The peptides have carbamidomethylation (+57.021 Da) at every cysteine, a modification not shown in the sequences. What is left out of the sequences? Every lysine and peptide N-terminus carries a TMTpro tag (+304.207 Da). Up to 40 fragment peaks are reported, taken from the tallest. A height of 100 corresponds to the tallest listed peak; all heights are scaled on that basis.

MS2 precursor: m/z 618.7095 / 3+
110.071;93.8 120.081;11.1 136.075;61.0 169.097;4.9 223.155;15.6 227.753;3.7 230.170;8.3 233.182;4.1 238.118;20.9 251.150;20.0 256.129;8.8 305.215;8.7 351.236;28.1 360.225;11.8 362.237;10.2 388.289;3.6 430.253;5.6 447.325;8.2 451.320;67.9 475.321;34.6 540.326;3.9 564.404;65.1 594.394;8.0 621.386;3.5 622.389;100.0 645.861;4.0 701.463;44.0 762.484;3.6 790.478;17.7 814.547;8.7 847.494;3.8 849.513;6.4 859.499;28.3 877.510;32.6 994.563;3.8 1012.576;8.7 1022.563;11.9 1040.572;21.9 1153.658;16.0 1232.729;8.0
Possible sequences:
* GIFPASYIHLK (prob. 0.99)
Elemental formula: C77[13C]14H142N16[15N]4O20 | Calculated mass: 1853.1060 Da | Backbone bonds with an ion: 9 of 10 | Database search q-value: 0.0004 | Observed mass: 1853.107 Da | Residues whose order the peaks leave open: P4-A5
Fragment annotation: {"110.071": "immonium H", "120.081": "immonium F", "136.075": "immonium Y", "169.097": "int. PA", "223.155": "int. IH-28", "238.118": "int. PAS-18", "251.150": "int. IH", "256.129": "int. PAS", "305.215": "intact tag", "351.236": "y3^2", "362.237": "b1", "447.325": "a2", "451.320": "y1", "475.321": "b2", "564.404": "y2", "594.394": "a3", "622.389": "b3", "645.861": "b9^2", "701.463": "y3", "762.484": "a5", "790.478": "b5", "814.547": "y4", "849.513": "a6", "859.499": "b6-18", "877.510": "b6", "1012.576": "a7", "1022.563": "b7-18", "1040.572": "b7", "1153.658": "b8", "1232.729": "y8"}

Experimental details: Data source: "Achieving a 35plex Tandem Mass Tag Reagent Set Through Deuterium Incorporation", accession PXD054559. The sample originates from Homo sapiens. Recorded for this sample: material: cells. Digestion protease: trypsin. Dissociation method: HCD.